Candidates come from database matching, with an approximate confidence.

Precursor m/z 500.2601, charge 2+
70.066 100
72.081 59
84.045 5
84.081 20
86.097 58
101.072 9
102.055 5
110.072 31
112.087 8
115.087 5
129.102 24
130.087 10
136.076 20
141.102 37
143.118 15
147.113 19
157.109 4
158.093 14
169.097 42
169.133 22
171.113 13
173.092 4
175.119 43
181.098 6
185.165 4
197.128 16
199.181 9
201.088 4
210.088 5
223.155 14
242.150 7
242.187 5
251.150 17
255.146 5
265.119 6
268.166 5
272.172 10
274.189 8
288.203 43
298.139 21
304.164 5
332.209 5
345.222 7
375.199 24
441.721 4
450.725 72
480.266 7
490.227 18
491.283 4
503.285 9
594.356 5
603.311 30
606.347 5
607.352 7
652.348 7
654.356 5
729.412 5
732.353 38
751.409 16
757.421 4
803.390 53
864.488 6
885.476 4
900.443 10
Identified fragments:
  175.12 y1 +R
  304.16 y2 +E
  375.20 y3 +A
  490.23 y4 +D
  603.31 y5 +L
  732.35 y6 +E
  803.39 y7 +A
  900.44 y8 +P
  450.73 y8^2
  197.13 b2 +VP
  268.17 b3 +A
  157.11 y1-H2O
  158.09 y1-NH3
  441.72 y8-H2O^2
  169.13 a2
  141.10 internal PA-CO
  169.10 internal PA
  173.09 internal AE-CO
  201.09 internal AE
  298.14 internal PAE
  70.07 imm. P
  72.08 imm. V
  84.05 imm. E-H2O
  86.10 imm. L/I
  102.06 imm. E
  112.09 imm. R-NH3
Leading candidate: VPAELDAER
Match confidence: confident, 99%
Other candidates: -
Modified residues: none | Elemental formula: C42H70N12O16 | Precursor mass error: +2.4 ppm | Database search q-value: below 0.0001 | Protein match: Sugar-binding domain-containing protein (OGH68_05990, A0ABY6IHC4)

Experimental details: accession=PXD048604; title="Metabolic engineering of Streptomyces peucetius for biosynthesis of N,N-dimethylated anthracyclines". Species of origin: Streptomyces peucetius subsp. caesius. Protease for the digest: trypsin. Peptides were fragmented with HCD and the spectra were recorded on Q Exactive HF.